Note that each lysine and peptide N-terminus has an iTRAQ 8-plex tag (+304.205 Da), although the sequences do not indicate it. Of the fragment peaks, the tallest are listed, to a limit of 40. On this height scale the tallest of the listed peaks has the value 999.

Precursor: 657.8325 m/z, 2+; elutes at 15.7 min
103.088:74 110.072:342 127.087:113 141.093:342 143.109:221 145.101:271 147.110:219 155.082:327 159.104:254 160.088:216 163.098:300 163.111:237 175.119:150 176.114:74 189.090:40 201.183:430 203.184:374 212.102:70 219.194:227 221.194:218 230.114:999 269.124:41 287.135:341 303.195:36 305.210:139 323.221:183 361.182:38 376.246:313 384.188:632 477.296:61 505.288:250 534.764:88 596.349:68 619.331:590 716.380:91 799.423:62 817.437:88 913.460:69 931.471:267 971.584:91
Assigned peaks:
| m/z | ion |
|---|---|
| 230.114 | y3 |
| 287.135 | y4 |
| 384.188 | y5 |
| 376.246 | b1 |
| 505.288 | b2 |
| 619.331 | b3 |
| 716.380 | b4 |
| 817.437 | b5 |
| 931.471 | b6 |
| 212.102 | y3-H2O |
| 269.124 | y4-H2O |
| 799.423 | b5-H2O |
| 913.460 | b6-H2O |
| 477.296 | a2 |
| 127.087 | PG-CO internal |
| 155.082 | PG internal |
| 305.210 | intact tag |
Interpretation: AENPTNPGPGG
Match confidence: high
PTMs: only the fixed ones
Error: -1.1 ppm
Explained intensity: 50%
Bonds covered: 8 of 10
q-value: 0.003
Cleavage: one end was not made by the enzyme

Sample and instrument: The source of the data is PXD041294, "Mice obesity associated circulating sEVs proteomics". The sample was digested using trypsin. The instrument in this experiment was Q Exactive.